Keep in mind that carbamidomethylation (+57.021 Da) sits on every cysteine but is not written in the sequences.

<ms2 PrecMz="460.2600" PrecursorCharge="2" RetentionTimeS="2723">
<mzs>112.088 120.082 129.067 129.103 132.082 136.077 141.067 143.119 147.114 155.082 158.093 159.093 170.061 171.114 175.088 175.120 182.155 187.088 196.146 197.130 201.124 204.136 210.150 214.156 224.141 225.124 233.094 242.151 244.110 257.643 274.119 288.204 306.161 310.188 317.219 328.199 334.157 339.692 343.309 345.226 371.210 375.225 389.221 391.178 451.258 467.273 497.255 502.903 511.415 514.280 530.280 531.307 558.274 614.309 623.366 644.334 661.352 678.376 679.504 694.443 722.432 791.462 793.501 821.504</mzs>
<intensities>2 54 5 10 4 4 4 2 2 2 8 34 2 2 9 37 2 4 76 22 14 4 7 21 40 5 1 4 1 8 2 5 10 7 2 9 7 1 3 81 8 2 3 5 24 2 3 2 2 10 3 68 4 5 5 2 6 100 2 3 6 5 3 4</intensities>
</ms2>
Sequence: QLFWGLR
P(correct): 0.90
Precursor error: -2.3 ppm; Matched intensity: 72%; Bond coverage: 6 of 6; Protein match: Nucleotide triphosphate diphosphatase NUDT15 (NUDT15, Q9NV35); Position in protein: 133-139; Species: Homo sapiens
Peak annotations: 112.088 is imm R-NH3, 120.082 is imm F, 143.119 is internal GL-CO, 158.093 is y1-NH3, 159.093 is imm W, 171.114 is internal GL, 175.120 is y1, 214.156 is a2, 224.141 is b2-H2O, 225.124 is b2-NH3, 242.151 is b2, 244.110 is internal WG, 257.643 is y4-NH3 2+, 288.204 is y2, 306.161 is internal FW-CO, 328.199 is y3-NH3, 334.157 is internal FW, 339.692 is y5 2+, 345.226 is y3, 371.210 is b3-H2O, 389.221 is b3, 391.178 is internal FWG, 451.258 is parent-H2O 2+, 514.280 is y4-NH3, 531.307 is y4, 558.274 is b4-NH3, 614.309 is b5-H2O, 661.352 is y5-NH3, 678.376 is y5, 791.462 is y6

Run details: The sample under study is from Homo sapiens. The method of fragmentation was HCD.